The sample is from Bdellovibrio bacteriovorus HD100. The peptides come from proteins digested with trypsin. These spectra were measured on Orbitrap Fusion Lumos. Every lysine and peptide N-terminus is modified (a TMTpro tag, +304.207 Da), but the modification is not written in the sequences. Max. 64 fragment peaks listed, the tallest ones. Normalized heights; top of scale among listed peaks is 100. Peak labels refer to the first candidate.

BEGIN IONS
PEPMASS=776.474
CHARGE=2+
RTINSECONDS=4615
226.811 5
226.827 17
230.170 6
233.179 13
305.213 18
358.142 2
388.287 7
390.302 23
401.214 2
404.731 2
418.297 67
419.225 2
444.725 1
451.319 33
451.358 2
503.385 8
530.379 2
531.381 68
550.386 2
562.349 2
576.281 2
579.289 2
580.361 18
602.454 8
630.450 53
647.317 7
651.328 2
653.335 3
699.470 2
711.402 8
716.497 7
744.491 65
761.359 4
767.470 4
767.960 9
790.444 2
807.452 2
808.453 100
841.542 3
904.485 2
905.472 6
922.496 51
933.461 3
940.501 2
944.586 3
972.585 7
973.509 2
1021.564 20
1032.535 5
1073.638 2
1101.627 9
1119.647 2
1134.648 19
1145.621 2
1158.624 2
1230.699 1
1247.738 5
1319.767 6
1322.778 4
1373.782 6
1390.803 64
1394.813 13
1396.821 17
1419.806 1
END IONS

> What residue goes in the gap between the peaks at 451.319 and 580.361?
Observed 129.042, residue mass 129.043, matched to glutamate (E).

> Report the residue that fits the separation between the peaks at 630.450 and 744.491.
Observed difference: 114.041. Matching residue: asparagine (N). Residue mass: 114.043.

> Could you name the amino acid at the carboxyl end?
Lysine (K).

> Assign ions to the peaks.
y(1) +K: 451.319
y(2) +E: 580.361
y(3) +M: 711.402
y(4) +P: 808.453
y(4)^2: 404.731
y(5) +N: 922.496
y(6) +V: 1021.564
y(7) +L: 1134.648
b(1) +L: 418.297
b(2) +L: 531.381
b(3) +V: 630.450
b(4) +N: 744.491
b(5) +P: 841.542
b(6) +M: 972.585
b(7) +E: 1101.627
y(2)-H2O: 562.349
y(4)-H2O: 790.444
y(5)-H2O: 904.485
y(5)-NH3: 905.472
a(1): 390.302
a(2): 503.385
a(3): 602.454
a(4): 716.497
a(6): 944.586
a(7): 1073.638
parent-H2O^2: 767.470
parent-NH3^2: 767.960
internal PME: 358.142
cleaved tag: 305.213

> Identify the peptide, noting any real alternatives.
LLVNPMEK
Confidence: very high, 99%

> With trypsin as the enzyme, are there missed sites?
The peptide contains none.

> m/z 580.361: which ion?
The peak at m/z 580.361 is y(2): the last 2 residues (EK), charge 1+.